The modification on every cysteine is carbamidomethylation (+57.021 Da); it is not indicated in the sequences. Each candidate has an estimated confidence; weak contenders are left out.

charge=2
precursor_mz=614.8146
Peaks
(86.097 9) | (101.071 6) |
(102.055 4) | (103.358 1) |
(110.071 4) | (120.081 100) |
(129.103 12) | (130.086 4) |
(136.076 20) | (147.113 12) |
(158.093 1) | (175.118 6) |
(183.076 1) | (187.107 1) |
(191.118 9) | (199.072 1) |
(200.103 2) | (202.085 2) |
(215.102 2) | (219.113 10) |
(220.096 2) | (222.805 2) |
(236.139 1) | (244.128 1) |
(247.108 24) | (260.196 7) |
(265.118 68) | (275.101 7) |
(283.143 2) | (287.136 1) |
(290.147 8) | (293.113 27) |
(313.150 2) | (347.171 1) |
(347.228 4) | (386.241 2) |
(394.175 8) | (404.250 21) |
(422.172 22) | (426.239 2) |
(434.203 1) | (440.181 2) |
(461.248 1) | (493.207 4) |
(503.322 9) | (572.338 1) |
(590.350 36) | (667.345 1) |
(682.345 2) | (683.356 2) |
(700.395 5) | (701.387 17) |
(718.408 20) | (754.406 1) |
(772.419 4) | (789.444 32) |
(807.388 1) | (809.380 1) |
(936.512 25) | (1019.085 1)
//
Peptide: EYFAQSVGSIK (confidence 99%)
Modifications: none | Elemental formula: C56H85N13O18 | Calculated monoisotopic mass: 1227.6136 Da | Bonds covered: 9 of 10 | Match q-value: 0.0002 | Measured neutral mass: 1227.615 Da | Residues the ladder does not order: E1-Y2
Fragment matches:
ion	m/z
y1	147.113
y2	260.196
y3	347.228
y4	404.250
y5	503.322
y6	590.350
y7	718.408
y8	789.444
y9	936.512
b2	293.113
b3	440.181
y1-H2O	129.103
y1-NH3	130.086
y4-H2O	386.241
y6-H2O	572.338
y7-H2O	700.395
y7-NH3	701.387
y8-NH3	772.419
b2-H2O	275.101
b3-H2O	422.172
b4-H2O	493.207
a1	102.055
a2	265.118
internal SV	187.107
internal FA-CO	191.118
internal AQ	200.103
internal FA	219.113
internal SVG	244.128
internal AQS	287.136
internal FAQ	347.171
internal FAQS	434.203
Imm-L/I	86.097
Imm-Q	101.071
Imm-F	120.081
Imm-Y	136.076

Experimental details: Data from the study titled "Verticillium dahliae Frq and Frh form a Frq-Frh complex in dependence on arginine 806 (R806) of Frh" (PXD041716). Sample origin: Verticillium dahliae JR2. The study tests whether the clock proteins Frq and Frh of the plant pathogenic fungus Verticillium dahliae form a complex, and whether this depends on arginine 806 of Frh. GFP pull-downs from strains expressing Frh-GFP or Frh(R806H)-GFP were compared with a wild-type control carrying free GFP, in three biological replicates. Sample details: strain: JR2; material: mycelium; medium: simulated xylem medium; time: 2 days; extract: GFP pull-down eluate. The sample was digested using trypsin. The peptides were measured on Q Exactive HF. Note that fragments of known charge are reported as if singly charged.